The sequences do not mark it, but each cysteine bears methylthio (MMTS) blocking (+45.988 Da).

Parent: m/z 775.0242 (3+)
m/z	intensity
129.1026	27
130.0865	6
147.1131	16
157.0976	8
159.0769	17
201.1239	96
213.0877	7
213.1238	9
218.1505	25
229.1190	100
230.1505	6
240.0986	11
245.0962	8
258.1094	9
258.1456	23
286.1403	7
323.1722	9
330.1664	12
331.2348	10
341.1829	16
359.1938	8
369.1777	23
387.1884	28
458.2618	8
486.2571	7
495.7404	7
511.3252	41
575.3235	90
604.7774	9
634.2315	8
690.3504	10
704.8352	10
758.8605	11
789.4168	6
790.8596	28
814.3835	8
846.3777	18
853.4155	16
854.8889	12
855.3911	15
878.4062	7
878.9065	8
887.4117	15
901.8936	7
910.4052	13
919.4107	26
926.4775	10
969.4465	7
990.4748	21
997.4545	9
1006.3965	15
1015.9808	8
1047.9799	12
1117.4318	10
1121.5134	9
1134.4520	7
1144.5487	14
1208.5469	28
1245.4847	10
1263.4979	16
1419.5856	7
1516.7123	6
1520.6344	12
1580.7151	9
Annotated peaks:
y1	147.1131
y2	218.1505
y3	331.2348
y5	575.3235
y6	690.3504
y7	853.4155
y8	990.4748
y8²⁺	495.7404
y9	1121.5134
y10	1208.5469
y10²⁺	604.7774
y12²⁺	704.8352
y14	1580.7151
y14²⁺	790.8596
y15²⁺	854.8889
y16²⁺	919.4107
y18²⁺	997.4545
y19²⁺	1047.9799
b2	229.1190
b3	330.1664
b4	387.1884
b5	486.2571
y1-H2O	129.1026
y1-NH3	130.0865
y5-CH4SO	511.3252
y7-CH4SO	789.4168
y8-CH4SO	926.4775
y10-CH4SO	1144.5487
y14-CH4SO	1516.7123
y14-CH4SO²⁺	758.8605
y15-NH3²⁺	846.3777
y16-CH4SO²⁺	887.4117
y16-H2O²⁺	910.4052
y19-CH4SO²⁺	1015.9808
b4-H2O	369.1777
a2	201.1239
a4	359.1938
a5	458.2618
internal GV	157.0976
internal TG	159.0769
internal DP	213.0877
internal EQ-H2O	240.0986
internal PM[+15.9949]	245.0962
internal EQ	258.1094
internal TGV	258.1456
internal GVE	286.1403
y15²⁺ 13C	855.3911
Ranking:
1. VETGVEQGDTVSMHYDPM[+15.9949]IAK (very high, 99%)
Elemental formula: C98H155N25O36S2 | Calculated monoisotopic mass: 2322.0508 Da | Error: -0.0 ppm | Intensity explained: 85% | Bond coverage: 16 of 20 | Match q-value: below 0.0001

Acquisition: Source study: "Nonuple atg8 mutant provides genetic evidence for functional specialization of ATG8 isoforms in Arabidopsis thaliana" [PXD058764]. The sample was prepared from Arabidopsis thaliana. Recorded for this sample: strain: Col-0; material: seedlings, 7-day-old; extract: streptavidin pull-down of biotinylated proteins, on-bead trypsin digest. Protease: trypsin. Fragment spectra were generated by HCD and measured on Orbitrap Exploris 480.